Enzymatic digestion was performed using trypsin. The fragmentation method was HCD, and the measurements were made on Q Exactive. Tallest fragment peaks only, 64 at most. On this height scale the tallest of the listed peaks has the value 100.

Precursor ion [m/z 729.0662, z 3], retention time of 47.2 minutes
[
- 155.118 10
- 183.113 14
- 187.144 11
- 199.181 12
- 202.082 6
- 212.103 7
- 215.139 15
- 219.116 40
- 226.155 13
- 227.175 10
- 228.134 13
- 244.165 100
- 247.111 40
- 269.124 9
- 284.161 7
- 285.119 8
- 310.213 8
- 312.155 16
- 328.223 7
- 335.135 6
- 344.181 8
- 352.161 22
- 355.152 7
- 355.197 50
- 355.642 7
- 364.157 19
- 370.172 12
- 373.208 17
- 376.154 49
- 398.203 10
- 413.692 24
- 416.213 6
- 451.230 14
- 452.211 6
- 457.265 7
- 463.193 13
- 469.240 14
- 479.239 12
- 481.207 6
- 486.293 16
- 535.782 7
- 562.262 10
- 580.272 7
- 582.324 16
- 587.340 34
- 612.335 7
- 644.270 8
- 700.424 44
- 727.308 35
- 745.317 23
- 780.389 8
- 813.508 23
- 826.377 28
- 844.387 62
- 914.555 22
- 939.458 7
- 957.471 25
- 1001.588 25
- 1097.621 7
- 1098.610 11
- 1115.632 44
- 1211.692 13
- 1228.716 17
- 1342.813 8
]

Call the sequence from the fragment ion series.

Precursor m/z = 729.0662, charge = 3+, neutral mass = 2184.177 Da.

y ladder, read from the C-terminal end, beginning with water plus a proton (19.018):
y2 244.165: +225.147 = a gap, perhaps K + P
y3 373.208: +129.043 = E
y4 486.293: +113.085 = L/I
y5 587.340: +101.047 = T
y6 700.424: +113.084 = L/I
y7 813.508: +113.084 = L/I
y8 914.555: +101.047 = T
y9 1001.588: +87.033 = S
y10 1115.632: +114.044 = N
y11 1228.716: +113.084 = L/I
What remains between the final y ion and the whole peptide (MH+)? 956.47 = a stretch that the mass alone does not identify

We read the b series from the N-terminus, starting from a proton (1.007):
b2 247.111: +246.104 = a gap, perhaps M(+15.99) + V
b3 376.154: +129.043 = E
b? 644.270: +268.116 = a gap, perhaps H + M
b? 745.317: +101.047 = T
b? 844.387: +99.070 = V
b? 957.471: +113.084 = L/I

Together the steps give (246.104 Da)E(268.116 Da)TVLLNSTLLTLE(225.147 Da), with each open stretch written as its mass. Read L as L or I.

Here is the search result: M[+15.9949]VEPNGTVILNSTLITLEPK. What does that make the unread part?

Gap 246.104 -> M[+15.9949]V (246.104)
Gap 268.116 -> PNG (268.117)
Gap 225.147 -> PK (225.148)
Total: 2184.171 Da calculated, 2184.177 Da from the precursor.

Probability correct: 99%
Ions assigned: y2 at 244.165, b8 at 844.387, y3-H2O at 355.197, b3 at 376.154, y10 at 1115.632, y6 at 700.424, b2 at 247.111, a2 at 219.116, b7-H2O at 727.308, y5 at 587.340, b8-H2O at 826.377, b9 at 957.471, y9 at 1001.588, b7 at 745.317, y7 at 813.508, y8 at 914.555, y11 at 1228.716, y3 at 373.208, y4 at 486.293, internal-PNGTVI at 582.324, b3-CH4SO at 312.155, internal-TL at 215.139, b2-CH4SO at 183.113, internal-PNGTV at 469.240, internal-LN at 228.134, y2-H2O at 226.155, y11-NH3 at 1211.692, internal-IL-CO at 199.181, internal-PNGT at 370.172, y10-NH3 at 1098.610, internal-TL-CO at 187.144, internal-IL at 227.175, internal-PNG at 269.124, internal-TLI-H2O at 310.213, b6 at 644.270, internal-TLE at 344.181, b8-CH4SO at 780.389, y10-H2O at 1097.621, b6-CH4SO at 580.272, internal-TLI at 328.223, internal-PN at 212.103, b9-H2O at 939.458, internal-ITLE at 457.265, internal-NS at 202.082, internal-LNST at 416.213